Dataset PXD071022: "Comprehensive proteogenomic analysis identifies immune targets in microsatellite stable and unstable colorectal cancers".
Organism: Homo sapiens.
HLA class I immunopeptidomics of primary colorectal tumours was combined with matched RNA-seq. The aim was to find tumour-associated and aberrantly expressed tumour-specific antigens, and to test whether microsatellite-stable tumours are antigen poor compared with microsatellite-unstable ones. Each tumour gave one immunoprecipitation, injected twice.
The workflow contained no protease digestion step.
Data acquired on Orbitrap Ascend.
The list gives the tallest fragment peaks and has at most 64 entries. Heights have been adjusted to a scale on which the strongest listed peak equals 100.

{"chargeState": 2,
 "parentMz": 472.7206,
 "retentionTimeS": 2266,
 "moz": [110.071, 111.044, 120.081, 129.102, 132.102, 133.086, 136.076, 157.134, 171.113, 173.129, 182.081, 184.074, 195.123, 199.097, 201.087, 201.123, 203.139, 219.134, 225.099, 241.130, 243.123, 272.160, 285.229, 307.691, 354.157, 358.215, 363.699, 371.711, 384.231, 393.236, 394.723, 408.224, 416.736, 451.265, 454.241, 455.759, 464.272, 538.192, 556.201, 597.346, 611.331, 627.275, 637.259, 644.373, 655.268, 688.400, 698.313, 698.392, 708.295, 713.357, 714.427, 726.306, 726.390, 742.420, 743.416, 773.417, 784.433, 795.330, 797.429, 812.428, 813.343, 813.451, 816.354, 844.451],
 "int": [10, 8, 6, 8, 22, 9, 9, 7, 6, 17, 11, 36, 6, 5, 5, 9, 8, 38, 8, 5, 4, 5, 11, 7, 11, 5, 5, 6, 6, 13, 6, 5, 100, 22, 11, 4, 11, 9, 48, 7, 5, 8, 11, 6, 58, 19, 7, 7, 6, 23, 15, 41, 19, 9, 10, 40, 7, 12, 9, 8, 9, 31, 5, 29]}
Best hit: HSDSEVASL [99%]
Modified residues: none | Formula: C38H61N11O17 | Calculated mass: 943.4247 Da | Precursor error: +2.1 ppm | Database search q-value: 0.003 | Source protein: Transcription elongation factor A N-terminal and central domain-containing protein 2 (TCEANC2, Q96MN5) | Protein positions: 91-99
Peaks accounted for: 110.071 [imm(H)], 132.102 [y1+], 201.123 [y2-H2O+], 219.134 [y2+], 225.099 [b2+], 272.160 [y3-H2O+], 538.192 [b5-H2O+], 556.201 [b5+], 627.275 [a6+], 637.259 [b6-H2O+], 655.268 [b6+], 698.313 [a7+], 708.295 [b7-H2O+], 726.306 [b7+], 795.330 [b8-H2O+], 813.343 [b8+]
Likely interfering peptide: VAEERGAVL, charge 2, m/z 472.26; its peaks: 171.113 [b2+], 644.373 [y6+], 713.357 [b7+], 773.417 [y7+], 812.428 [b8+], 844.451 [y8+]